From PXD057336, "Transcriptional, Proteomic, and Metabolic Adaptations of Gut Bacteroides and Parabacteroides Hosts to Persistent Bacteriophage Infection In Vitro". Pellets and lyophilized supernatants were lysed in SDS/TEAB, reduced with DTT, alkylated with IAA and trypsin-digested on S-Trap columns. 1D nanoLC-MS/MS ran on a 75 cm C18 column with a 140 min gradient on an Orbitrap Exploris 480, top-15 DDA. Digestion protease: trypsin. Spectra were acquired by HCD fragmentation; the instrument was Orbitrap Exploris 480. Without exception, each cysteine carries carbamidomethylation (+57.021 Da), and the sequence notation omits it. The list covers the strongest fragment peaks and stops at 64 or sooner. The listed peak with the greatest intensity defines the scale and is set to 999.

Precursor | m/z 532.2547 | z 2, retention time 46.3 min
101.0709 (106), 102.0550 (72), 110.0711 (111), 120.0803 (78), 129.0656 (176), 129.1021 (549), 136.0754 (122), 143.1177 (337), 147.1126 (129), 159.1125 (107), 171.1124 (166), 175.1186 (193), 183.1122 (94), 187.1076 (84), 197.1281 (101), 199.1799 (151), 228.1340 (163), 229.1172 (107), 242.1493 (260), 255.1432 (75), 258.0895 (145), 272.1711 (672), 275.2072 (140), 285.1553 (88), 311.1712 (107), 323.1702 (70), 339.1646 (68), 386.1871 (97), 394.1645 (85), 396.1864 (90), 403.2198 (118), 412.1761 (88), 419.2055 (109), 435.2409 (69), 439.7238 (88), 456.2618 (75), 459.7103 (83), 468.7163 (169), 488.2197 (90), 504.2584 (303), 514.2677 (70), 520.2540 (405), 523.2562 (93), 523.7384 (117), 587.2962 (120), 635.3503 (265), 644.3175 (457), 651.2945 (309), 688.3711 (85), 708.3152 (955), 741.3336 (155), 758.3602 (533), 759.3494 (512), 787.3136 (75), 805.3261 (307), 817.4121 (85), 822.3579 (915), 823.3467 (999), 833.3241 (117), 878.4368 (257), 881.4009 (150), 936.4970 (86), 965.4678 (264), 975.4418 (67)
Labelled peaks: 175.1186 is y1+ | 272.1711 is y2+ | 419.2055 is y3+ | 520.2540 is y4+ | 651.2945 is y5+ | 708.3152 is y6+ | 822.3579 is y7+ | 129.0656 is b2+ | 242.1493 is b3+ | 255.1432 is y2-NH3+ | 587.2962 is y5-CH4SO+ | 644.3175 is y6-CH4SO+ | 758.3602 is y7-CH4SO+ | 805.3261 is y7-NH3+ | 459.7103 is y8-NH3++ | 975.4418 is y9-NH3+ | 488.2197 is y9-NH3++ | 339.1646 is b4-NH3+ | 396.1864 is b5-NH3+ | 101.0709 is a2+ | 523.7384 is parent-NH3++ | 285.1553 is internal-GLN
Suggested sequence: AGLNGMTM[Oxidation]PR [75%]; else AGLNGM[Oxidation]TMPR [20%]
Observed mass: 1062.495 Da